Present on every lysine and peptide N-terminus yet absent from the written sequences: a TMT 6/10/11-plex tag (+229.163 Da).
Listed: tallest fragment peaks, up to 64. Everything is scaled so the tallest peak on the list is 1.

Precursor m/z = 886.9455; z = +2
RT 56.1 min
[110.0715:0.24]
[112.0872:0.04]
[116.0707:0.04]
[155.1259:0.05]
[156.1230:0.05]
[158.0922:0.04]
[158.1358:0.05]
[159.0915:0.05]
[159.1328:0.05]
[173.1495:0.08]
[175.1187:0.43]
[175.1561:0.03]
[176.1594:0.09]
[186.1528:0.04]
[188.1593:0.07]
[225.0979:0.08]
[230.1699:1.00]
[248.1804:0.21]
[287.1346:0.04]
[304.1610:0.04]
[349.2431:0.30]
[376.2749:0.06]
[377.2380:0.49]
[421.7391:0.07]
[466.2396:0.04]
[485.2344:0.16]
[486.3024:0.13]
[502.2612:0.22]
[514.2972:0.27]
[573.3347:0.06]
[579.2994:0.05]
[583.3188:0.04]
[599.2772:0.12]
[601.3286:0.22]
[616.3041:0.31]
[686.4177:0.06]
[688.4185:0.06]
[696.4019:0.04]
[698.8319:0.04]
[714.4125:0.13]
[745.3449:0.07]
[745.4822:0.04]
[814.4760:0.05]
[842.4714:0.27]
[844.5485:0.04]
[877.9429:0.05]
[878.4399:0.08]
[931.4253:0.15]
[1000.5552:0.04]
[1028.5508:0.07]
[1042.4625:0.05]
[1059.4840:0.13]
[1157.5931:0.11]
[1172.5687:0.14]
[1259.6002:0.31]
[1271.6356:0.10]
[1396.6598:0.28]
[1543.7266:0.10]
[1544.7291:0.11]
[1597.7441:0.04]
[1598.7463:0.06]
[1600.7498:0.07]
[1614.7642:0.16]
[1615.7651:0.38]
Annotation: 110.0715: imm. H, 112.0872: imm. R-NH3, 158.0922: y1-NH3+, 159.0915: imm. W, 175.1187: y1+, 225.0979: internal-HS, 230.1699: tag ion, 287.1346: y2-NH3+, 304.1610: y2+, 349.2431: a1+, 377.2380: b1+, 466.2396: internal-HSLQ, 485.2344: y4-NH3+, 486.3024: a2+, 502.2612: y4+, 514.2972: b2+, 573.3347: a3+, 579.2994: b7++, 583.3188: b3-H2O+, 599.2772: y5-NH3+, 601.3286: b3+, 616.3041: y5+, 686.4177: a4+, 696.4019: b4-H2O+, 698.8319: y11++, 714.4125: b4+, 745.3449: y6+, 814.4760: a5+, 842.4714: b5+, 877.9429: precursor-H2O++, 878.4399: precursor-NH3++, 931.4253: y7+, 1000.5552: a6+, 1028.5508: b6+, 1042.4625: y8-NH3+, 1059.4840: y8+, 1157.5931: b7+, 1172.5687: y9+, 1259.6002: y10+, 1271.6356: b8+, 1396.6598: y11+
Sequence: FHSLQWENPTER (confident, 99%)
Monoisotopic mass: 1771.8845 Da | Precursor mass error: -4.5 ppm | Bond coverage: 10 of 11 | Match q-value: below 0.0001 | Protein match: Glycogen debranching enzyme (AGL, A8BQB4) | Precursor neutral mass: 1771.876 Da | Residues the ladder does not order: P9-T10

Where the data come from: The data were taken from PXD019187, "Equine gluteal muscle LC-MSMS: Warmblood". The sample derives from Equus caballus. The protease used was trypsin. Measured on Q Exactive HF.